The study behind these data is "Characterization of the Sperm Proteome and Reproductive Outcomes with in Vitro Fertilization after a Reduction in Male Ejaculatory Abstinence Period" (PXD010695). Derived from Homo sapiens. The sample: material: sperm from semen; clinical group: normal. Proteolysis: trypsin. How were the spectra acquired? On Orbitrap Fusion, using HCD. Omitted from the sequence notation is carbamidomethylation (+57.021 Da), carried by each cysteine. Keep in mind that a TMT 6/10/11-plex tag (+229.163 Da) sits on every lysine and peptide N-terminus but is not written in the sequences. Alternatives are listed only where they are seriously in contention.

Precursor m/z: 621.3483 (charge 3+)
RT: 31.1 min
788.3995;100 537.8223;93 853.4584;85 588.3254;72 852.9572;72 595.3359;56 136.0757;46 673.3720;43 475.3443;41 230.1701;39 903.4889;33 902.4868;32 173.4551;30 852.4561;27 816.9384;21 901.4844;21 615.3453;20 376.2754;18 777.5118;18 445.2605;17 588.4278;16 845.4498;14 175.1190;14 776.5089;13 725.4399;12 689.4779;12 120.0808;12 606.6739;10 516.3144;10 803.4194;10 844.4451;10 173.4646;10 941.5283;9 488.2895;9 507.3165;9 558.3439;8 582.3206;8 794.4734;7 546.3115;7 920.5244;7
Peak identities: none
Proposed sequence: unassigned
Observed mass: 1861.023 Da